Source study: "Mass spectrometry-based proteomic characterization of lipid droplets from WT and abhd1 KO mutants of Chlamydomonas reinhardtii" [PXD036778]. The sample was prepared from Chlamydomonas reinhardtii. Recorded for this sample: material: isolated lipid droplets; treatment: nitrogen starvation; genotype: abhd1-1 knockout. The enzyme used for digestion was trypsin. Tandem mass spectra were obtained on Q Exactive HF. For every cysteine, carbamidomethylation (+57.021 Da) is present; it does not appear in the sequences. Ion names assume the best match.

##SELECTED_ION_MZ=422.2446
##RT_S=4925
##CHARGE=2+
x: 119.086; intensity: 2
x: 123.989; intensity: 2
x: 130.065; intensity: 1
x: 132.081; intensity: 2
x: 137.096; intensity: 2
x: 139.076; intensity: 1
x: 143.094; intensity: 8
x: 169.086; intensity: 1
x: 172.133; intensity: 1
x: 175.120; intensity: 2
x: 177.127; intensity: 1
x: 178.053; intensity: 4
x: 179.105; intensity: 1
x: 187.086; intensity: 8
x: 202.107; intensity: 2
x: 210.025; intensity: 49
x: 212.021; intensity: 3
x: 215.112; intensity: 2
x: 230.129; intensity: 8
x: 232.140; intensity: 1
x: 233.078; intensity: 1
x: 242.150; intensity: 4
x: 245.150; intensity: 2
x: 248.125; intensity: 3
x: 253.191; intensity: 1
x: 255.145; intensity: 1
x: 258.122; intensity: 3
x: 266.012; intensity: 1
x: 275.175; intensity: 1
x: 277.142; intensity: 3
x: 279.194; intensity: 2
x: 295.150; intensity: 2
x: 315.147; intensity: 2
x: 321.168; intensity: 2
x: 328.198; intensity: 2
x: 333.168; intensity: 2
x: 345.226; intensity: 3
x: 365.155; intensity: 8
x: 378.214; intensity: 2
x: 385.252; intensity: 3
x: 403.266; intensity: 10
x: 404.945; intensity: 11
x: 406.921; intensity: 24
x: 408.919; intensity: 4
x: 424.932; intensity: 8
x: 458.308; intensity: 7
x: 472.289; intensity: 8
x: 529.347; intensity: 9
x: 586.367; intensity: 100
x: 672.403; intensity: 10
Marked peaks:
175.120  y1 +R
232.140  y2 +G
345.226  y3 +L
458.308  y4 +L
529.347  y5 +A
586.367  y6 +G
258.122  b2 +AW
315.147  b3 +G
215.112  y2-NH3
328.198  y3-NH3
378.214  y7-NH3++
230.129  a2
242.150  internal GAL
Peptide: AWGALLGR
Confidence: 0.99
Runners-up: none found
Chemical formula: C39H62N12O9
Explained intensity: 42%
Bonds covered: 6 of 7
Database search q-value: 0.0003
Measured neutral mass: 842.475 Da